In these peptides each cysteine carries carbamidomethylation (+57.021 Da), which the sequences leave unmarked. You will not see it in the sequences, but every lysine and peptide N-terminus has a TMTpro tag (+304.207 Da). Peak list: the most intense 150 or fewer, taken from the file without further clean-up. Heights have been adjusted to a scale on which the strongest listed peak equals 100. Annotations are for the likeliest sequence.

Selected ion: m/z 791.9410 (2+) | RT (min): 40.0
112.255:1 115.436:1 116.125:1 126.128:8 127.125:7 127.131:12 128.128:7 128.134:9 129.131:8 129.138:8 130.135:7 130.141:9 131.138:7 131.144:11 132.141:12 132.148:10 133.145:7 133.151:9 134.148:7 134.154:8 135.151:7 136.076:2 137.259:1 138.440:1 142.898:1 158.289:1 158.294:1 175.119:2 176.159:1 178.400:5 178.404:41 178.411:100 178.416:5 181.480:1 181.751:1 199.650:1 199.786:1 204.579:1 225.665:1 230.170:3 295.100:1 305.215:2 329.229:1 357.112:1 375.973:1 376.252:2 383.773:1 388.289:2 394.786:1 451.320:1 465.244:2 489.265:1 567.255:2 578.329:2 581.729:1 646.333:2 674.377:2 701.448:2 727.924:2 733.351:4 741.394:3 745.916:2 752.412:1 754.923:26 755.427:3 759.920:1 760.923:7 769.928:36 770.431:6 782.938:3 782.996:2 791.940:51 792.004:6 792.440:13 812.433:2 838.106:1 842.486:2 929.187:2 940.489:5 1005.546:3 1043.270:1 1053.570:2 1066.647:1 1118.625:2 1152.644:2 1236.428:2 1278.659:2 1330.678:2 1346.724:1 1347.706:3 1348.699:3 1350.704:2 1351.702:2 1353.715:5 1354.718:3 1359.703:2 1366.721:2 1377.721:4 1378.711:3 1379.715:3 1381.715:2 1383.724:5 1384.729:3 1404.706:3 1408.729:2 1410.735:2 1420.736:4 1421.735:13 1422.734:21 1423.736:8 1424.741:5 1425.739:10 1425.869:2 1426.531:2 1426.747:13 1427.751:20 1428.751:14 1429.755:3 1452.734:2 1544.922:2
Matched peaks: y1 +R (175.119) | y7 (842.486) | y8 +Y (1005.546) | y9 +L (1118.625) | b1 +C (465.244) | b2 +L (578.329) | b3 +Y (741.394) | b4 +A (812.433) | b5 +Q (940.489) | b6 +L (1053.570) | b7 +V (1152.644) | precursor-18^2 (782.938) | precursor^2 (791.940) | immonium Y (136.076) | intact tag (305.215) | reporter ion (126.128) | reporter ion (127.125) | reporter ion (127.131) | reporter ion (128.128) | reporter ion (128.134) | reporter ion (129.131) | reporter ion (129.138) | reporter ion (130.135) | reporter ion (130.141) | reporter ion (131.138) | reporter ion (131.144) | reporter ion (132.141) | reporter ion (132.148) | reporter ion (133.145) | reporter ion (133.151) | reporter ion (134.148) | reporter ion (134.154) | reporter ion (135.151) | precursor^2 13C (792.440)
Best hit: CLYAQLVQQR (prob. 90%)
Matched intensity: 35%; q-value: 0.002; Observed mass: 1581.867 Da; Stretches of unproven order: none

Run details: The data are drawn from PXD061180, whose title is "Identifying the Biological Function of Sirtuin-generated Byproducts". The material is from Homo sapiens. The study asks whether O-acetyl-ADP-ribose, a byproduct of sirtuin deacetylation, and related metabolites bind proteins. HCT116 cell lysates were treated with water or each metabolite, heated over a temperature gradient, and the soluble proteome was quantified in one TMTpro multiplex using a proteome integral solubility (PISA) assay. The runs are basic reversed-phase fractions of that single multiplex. Experimental condition: strain: HCT116; material: cell lysate; extract: soluble fraction after 48-58 °C heat gradient; multiplexed treatments: water control, O-acetyl-ADP-ribose, ADP-ribose, nicotinamide, NAD, AMP (1 mM each). The peptides come from proteins digested with trypsin. MS/MS on Orbitrap Fusion Lumos, fragmentation by HCD.